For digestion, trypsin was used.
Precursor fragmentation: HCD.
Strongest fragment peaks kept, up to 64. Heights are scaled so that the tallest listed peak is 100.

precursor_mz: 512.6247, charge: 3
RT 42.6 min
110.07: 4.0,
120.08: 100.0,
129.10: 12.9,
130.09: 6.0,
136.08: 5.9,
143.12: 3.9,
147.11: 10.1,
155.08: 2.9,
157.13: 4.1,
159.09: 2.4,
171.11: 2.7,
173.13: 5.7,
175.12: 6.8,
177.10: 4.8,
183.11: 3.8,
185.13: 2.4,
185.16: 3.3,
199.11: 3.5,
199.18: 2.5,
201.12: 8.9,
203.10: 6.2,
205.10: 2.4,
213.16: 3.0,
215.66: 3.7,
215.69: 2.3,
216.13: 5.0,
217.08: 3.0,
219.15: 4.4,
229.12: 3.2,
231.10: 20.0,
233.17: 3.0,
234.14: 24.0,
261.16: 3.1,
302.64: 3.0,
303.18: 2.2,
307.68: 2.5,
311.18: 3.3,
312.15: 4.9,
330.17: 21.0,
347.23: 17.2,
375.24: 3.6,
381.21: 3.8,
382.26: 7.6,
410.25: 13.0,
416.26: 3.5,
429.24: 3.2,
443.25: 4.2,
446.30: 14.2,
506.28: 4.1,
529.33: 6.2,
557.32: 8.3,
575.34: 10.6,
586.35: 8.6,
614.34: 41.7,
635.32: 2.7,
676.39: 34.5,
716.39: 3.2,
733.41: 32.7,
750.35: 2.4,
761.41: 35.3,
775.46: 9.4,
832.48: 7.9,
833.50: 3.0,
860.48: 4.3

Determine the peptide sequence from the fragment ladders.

For the precursor at m/z 512.6247 in charge state 3+, the neutral mass is 1534.852 Da.

y ladder, starting at 19.018 for water plus a proton, read from the C-terminus:
y1 147.11: +128.09 = K
y2 234.14: +87.03 = S
y3 347.23: +113.09 = L/I
y4 446.30: +99.07 = V
y5 575.34: +129.04 = E
y6 676.39: +101.05 = T
y7 775.46: +99.07 = V
The whole peptide (MH+) lies 760.40 above the last y ion, matching a gap that this step does not resolve

b ladder (N-terminus first), start = proton (1.007):
b? 311.18: +310.17 = a gap that this step does not resolve
b? 410.25: +99.07 = V
b? 557.32: +147.07 = F
b? 614.34: +57.02 = G
b? 761.41: +147.07 = F
b? 860.48: +99.07 = V

That gives (310.17 Da)VFGFVTEVLSK; these steps do not settle the rest. Mass does not tell L from I, so L stands for either.

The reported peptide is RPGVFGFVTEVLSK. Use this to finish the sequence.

The gap of 310.17 is RPG, calculated 310.175.
Peptide mass: 1534.851 Da (calculated).

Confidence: 0.99
Ion assignments: 147.11: y1; 234.14: y2; 347.23: y3; 446.30: y4; 575.34: y5; 676.39: y6; 775.46: y7; 311.18: b3; 410.25: b4; 557.32: b5; 614.34: b6; 307.68: b6^2; 761.41: b7; 381.21: b7^2; 860.48: b8; 129.10: y1-H2O; 130.09: y1-NH3; 216.13: y2-H2O; 382.26: a4; 586.35: a6; 733.41: a7; 832.48: a8; 155.08: internal PG; 173.13: internal VT-CO; 177.10: internal FG-CO; 183.11: internal VT-H2O; 185.16: internal VL-CO; 201.12: internal VT; 203.10: internal TE-CO; 205.10: internal FG; 213.16: internal VL; 229.12: internal EV; 231.10: internal TE; 312.15: internal VTE-H2O; 330.17: internal VTE; 443.25: internal TEVL; 120.08: immonium F